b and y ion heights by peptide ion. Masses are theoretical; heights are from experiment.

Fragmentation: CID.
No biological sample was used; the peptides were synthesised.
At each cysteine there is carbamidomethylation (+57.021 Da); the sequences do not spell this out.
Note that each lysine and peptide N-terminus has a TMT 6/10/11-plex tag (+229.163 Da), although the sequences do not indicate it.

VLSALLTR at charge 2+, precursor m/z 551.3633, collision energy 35
175.1190; 17.00% [y1]
276.1666; 4.00% [y2]
329.2386; 42.99% [b1]
330.7056; 4.00% [y6^2]
389.2507; 4.00% [y3]
442.3227; 24.00% [b2]
502.3347; 7.00% [y4]
529.3547; 60.99% [b3]
573.3719; 11.00% [y5]
600.3918; 48.00% [b4]
660.4039; 37.99% [y6]
713.4759; 100.00% [b5]
773.4880; 93.99% [y7]
826.5599; 60.01% [b6]
927.6076; 27.00% [b7]

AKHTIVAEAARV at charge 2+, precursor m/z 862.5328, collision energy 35
274.1874; 1.23% [y2]
301.2073; 7.41% [b1]
345.2245; 3.70% [y3]
358.2085; 2.47% [y7^2]
416.2616; 34.57% [y4]
533.8038; 4.94% [y10^2]
545.3042; 11.11% [y5]
554.8658; 48.14% [b6^2]
590.3843; 23.46% [b7^2]
616.3413; 29.64% [y6]
654.9056; 72.85% [b8^2]
658.4652; 54.30% [b2]
690.4242; 82.71% [b9^2]
712.4328; 28.39% [y11^2]
715.4097; 29.64% [y7]
725.9427; 45.68% [b10^2]
795.5241; 65.43% [b3]
803.9933; 100.00% [b11^2]
828.4938; 22.22% [y8]
896.5718; 12.35% [b4]
929.5414; 29.64% [y9]
1009.6559; 24.69% [b5]
1066.6003; 44.43% [y10]
1108.7242; 34.57% [b6]
1179.7614; 13.57% [b7]
1308.8040; 48.14% [b8]
1379.8411; 3.70% [b9]
1423.8583; 11.11% [y11]
1450.8782; 11.11% [b10]

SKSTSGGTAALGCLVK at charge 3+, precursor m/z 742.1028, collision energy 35
376.2757; 32.01% [y1]
431.7736; 2.00% [b4^2]
475.3441; 37.99% [y2]
503.8003; 2.00% [b6^2]
532.3110; 7.00% [b7^2]
582.8349; 21.00% [b8^2]
588.4282; 21.00% [y3]
609.8575; 13.00% [y10^2]
618.3535; 54.00% [b9^2]
638.3682; 3.00% [y11^2]
653.8720; 99.02% [b10^2]
674.4601; 2.00% [b2]
710.4140; 79.00% [b11^2]
732.4081; 2.00% [y13^2]
748.4589; 18.01% [y4]
761.4922; 1.00% [b3]
805.4803; 100.00% [y5]
818.9401; 40.99% [b13^2]
862.5399; 3.00% [b4]
875.4821; 40.99% [b14^2]
918.5644; 24.00% [y6]
925.0163; 40.99% [b15^2]
949.5718; 1.00% [b5]
954.5530; 2.00% [y15^2]
989.6015; 13.00% [y7]
1006.5933; 2.00% [b6]
1060.6387; 5.00% [y8]
1063.6147; 2.00% [b7]
1164.6625; 3.00% [b8]
1218.7078; 1.00% [y10]
1235.6996; 4.00% [b9]
1306.7367; 4.00% [b10]
1419.8208; 1.00% [b11]
1476.8423; 2.00% [b12]

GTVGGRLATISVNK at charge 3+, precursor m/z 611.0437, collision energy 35
287.1917; 7.32% [b1]
338.7132; 1.22% [y4^2]
376.2757; 31.71% [y1]
379.2296; 42.68% [b6^2]
388.2393; 10.97% [b2]
435.7716; 8.54% [b7^2]
445.7791; 2.44% [y6^2]
471.2901; 9.75% [b8^2]
487.3078; 17.08% [b3]
490.3187; 74.41% [y2]
521.8140; 12.19% [b9^2]
537.8397; 6.10% [y8^2]
544.3292; 12.19% [b4]
578.3560; 29.27% [b10^2]
589.3871; 51.22% [y3]
601.3507; 25.61% [b5]
621.8720; 31.71% [b11^2]
644.4009; 4.88% [y10^2]
671.4062; 21.95% [b12^2]
672.9117; 30.49% [y11^2]
676.4191; 100.00% [y4]
722.4459; 28.05% [y12^2]
728.4277; 42.68% [b13^2]
757.4518; 4.88% [b6]
772.9697; 8.54% [y13^2]
789.5032; 24.39% [y5]
890.5508; 17.08% [y6]
941.5730; 2.44% [b8]
961.5880; 9.75% [y7]
1042.6206; 2.44% [b9]
1074.6720; 14.64% [y8]
1155.7047; 4.88% [b10]
1242.7367; 1.22% [b11]
1341.8052; 3.66% [b12]